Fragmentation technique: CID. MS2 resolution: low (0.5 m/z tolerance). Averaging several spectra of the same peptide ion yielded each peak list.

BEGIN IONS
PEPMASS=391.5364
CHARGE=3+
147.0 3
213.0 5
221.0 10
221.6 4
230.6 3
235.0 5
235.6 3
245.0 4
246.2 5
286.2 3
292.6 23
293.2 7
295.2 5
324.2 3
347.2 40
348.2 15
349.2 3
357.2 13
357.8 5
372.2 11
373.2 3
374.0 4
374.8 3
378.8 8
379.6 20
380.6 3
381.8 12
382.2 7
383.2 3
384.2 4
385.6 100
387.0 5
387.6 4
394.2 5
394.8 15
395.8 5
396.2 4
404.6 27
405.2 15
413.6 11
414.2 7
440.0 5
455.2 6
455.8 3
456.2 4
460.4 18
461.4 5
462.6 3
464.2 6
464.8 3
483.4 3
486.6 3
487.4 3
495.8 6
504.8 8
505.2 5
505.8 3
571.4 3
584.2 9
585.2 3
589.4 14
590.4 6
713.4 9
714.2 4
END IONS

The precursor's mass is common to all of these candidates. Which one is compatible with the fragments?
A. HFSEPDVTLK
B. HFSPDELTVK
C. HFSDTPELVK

HFSPDELTVK, labeled B. Series b and y, matched ions: 6 for A, 15 for B and 8 for C.

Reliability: 99%
Annotation: y2 = 246.2, b5^2+ = 292.6, y3 = 347.2, b6^2+ = 357.2, b3 = 372.2, b3 13C = 373.2, precursor-H2O^3+ = 385.6, b7^2+ = 413.6, y4 = 460.4, y4 13C = 461.4, b5 = 584.2, b5 13C = 585.2, y5 = 589.4, y5 13C = 590.4, b6 = 713.4